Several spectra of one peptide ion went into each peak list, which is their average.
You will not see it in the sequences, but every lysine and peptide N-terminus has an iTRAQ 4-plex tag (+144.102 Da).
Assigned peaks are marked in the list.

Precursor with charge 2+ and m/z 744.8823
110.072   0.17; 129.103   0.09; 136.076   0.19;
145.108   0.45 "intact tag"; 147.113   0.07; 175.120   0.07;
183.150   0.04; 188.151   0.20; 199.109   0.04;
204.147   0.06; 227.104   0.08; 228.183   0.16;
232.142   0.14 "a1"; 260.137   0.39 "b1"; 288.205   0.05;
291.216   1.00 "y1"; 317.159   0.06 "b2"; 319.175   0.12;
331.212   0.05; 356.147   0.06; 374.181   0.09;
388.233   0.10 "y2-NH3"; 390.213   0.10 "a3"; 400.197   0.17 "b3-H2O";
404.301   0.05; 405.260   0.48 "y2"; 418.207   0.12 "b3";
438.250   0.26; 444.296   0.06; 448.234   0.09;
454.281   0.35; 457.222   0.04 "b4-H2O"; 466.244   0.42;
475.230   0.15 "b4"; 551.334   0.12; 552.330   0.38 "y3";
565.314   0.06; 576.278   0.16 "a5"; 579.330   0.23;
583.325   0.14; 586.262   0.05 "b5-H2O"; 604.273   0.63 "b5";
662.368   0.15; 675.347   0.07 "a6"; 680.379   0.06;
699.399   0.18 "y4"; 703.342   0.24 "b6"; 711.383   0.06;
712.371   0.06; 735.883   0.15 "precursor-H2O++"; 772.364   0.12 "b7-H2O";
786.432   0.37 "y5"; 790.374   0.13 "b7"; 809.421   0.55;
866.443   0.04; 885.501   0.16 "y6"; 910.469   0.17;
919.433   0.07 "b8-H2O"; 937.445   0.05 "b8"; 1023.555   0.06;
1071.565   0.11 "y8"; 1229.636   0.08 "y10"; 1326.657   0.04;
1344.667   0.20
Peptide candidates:
1. DGTGEVSFFNK (99%)
Elemental formula: C61[13C]6H101N15[15N]2O21 | Calculated monoisotopic mass: 1487.7500 Da | Explained intensity: 56% | Cleavages seen: 10 of 10

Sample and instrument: The specimen is from Plasmodium falciparum. Fragment ions were generated by HCD.